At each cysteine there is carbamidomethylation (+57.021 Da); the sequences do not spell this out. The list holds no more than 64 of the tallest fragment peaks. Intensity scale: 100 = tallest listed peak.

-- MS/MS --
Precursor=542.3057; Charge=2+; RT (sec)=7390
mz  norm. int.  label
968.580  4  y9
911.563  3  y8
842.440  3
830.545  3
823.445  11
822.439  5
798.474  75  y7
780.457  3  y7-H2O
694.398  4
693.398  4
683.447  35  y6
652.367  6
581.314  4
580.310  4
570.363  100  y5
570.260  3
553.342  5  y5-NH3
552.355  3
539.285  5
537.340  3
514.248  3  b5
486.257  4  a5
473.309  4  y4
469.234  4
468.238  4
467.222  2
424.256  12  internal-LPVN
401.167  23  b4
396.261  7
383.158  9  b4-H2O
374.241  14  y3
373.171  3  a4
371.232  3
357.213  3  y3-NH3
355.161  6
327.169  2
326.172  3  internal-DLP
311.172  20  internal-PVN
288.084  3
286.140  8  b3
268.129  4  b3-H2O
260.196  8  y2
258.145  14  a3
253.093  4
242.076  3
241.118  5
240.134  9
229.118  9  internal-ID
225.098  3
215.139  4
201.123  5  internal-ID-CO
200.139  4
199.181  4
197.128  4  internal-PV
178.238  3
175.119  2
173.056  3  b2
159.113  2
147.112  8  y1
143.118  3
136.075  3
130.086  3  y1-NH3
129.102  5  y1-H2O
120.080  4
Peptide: N[Deamidated]GIDLPVNIK, 99%
Formula: C48H82N12O16
Calculated mass: 1082.5972 Da
Intensity explained: 73%
Species: Caenorhabditis elegans
Observed mass: 1082.597 Da

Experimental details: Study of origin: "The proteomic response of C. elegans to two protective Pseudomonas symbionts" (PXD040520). The sample material stems from Caenorhabditis elegans. Sample conditions: material: whole body; genotype: wild type; treatment: Pseudomonas lurida MYb11; time: 12 h post L4 (young adult); medium: peptone-free medium plates. Digest: trypsin. Spectra were acquired by HCD fragmentation; the instrument was Orbitrap Fusion Lumos.